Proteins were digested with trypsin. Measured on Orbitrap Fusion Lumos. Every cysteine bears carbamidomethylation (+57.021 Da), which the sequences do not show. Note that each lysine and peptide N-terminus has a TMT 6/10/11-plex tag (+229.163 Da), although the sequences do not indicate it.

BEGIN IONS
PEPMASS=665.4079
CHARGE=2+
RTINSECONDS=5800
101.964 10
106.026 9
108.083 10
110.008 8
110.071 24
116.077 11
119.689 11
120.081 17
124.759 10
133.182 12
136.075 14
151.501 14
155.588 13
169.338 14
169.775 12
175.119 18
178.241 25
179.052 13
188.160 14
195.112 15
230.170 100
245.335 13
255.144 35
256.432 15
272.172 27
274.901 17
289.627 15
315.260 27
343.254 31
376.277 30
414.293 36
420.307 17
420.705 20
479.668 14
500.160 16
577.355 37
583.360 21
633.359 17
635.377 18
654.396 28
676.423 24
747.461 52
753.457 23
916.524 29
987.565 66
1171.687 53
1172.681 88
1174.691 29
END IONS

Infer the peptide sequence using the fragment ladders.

The precursor ion at m/z 665.4079 carries charge 2+, so its neutral mass is 1328.801 Da.

The y ladder begins at 19.018 (water plus a proton) and is read from the C-terminus:
y1 175.119: +156.101 = R
y2 272.172: +97.053 = P
y 583.360: +311.188 = a stretch that the mass alone does not identify
y 654.396: +71.036 = A
y 753.457: +99.061 = V
y 916.524: +163.067 = Y
y 987.565: +71.041 = A
Remaining mass between the last y ion and MH+: 342.24 = L/I with the terminal +229.16

b fragments, read from the N-terminus, starting with one proton (1.007):
b1 343.254: +342.247 = L/I with the terminal +229.16
b2 414.293: +71.039 = A
b3 577.355: +163.062 = Y
b4 676.423: +99.068 = V
b5 747.461: +71.038 = A

What the steps support is LAYVA[gap 311.188]PR; they leave the rest open. L = Leu or Ile.

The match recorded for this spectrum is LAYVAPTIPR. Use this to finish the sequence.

311.188 Da is PTI, whose residues add up to 311.185.
Calculated mass 1328.802 Da; observed 1328.801 Da.

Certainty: 99%
Labelled peaks: 136.075 = immonium Y; 175.119 = y1; 230.170 = intact tag; 255.144 = y2-17; 272.172 = y2; 315.260 = a1; 343.254 = b1; 414.293 = b2; 577.355 = b3; 583.360 = y5; 654.396 = y6; 676.423 = b4; 747.461 = b5; 753.457 = y7; 916.524 = y8; 987.565 = y9